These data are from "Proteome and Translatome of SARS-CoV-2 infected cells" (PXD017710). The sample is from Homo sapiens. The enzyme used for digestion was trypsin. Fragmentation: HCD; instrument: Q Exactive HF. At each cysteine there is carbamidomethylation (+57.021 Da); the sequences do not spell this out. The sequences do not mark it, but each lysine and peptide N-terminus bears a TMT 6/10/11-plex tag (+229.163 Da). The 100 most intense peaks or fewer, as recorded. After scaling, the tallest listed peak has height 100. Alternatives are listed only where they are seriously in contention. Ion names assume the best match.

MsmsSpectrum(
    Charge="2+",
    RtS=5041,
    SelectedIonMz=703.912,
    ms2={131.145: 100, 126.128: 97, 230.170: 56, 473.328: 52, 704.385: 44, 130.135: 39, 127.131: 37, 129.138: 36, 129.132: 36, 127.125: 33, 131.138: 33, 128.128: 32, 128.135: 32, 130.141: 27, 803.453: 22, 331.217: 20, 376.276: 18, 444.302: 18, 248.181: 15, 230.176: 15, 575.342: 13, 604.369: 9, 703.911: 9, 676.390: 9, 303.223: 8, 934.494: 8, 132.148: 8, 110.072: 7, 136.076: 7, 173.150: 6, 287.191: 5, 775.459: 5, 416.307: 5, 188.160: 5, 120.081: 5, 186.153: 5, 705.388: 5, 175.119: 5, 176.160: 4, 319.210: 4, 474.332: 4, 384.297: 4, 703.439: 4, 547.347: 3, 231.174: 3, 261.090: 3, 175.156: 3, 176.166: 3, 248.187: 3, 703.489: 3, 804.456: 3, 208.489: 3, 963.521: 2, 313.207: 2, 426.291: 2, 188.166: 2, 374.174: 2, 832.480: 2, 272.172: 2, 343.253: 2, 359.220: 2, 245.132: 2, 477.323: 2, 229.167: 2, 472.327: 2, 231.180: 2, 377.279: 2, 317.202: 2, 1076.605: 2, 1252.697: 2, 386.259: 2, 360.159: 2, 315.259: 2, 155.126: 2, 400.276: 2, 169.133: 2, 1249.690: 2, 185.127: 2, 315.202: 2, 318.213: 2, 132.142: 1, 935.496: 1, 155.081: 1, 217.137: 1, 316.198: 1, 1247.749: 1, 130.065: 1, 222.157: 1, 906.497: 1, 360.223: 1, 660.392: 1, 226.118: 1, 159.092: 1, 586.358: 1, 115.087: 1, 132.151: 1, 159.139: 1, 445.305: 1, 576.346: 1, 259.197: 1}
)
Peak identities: 376.276 = y1; 473.328 = y2; 604.369 = y3; 832.480 = y5; 963.521 = y6; 1076.605 = y7; 331.217 = b1; 444.302 = b2; 575.342 = b3; 803.453 = b5; 934.494 = b6; 586.358 = y3-H2O; 426.291 = b2-H2O; 303.223 = a1; 416.307 = a2; 547.347 = a3; 775.459 = a5; 906.497 = a6; 703.911 = precursor^2; 217.137 = int(LM-CO); 245.132 = int(LM); 261.090 = int(ME); 360.159 = int(MEV); 374.174 = int(LME); 230.170 = whole tag; 126.128 = reporter ion; 127.125 = reporter ion; 127.131 = reporter ion; 128.128 = reporter ion; 128.135 = reporter ion; 129.132 = reporter ion; 129.138 = reporter ion; 130.135 = reporter ion; 130.141 = reporter ion; 131.138 = reporter ion; 131.145 = reporter ion; 132.142 = reporter ion M+1; 132.148 = reporter ion M+1; 231.174 = whole tag M+1; 377.279 = y1 M+1; 445.305 = b2 M+1; 474.332 = y2 M+1; 576.346 = b3 M+1; 804.456 = b5 M+1; 935.496 = b6 M+1
Likeliest peptide: TLMEVMPK
Conf.: 99%
Chemical formula: C57[13C]8H113N11[15N]2O16S2; Bond coverage: 6 of 7; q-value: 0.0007; From protein: Cytoplasmic FMR1-interacting protein 1 (CYFIP1, Q7L576); Location: 951-958; Observed mass: 1405.809 Da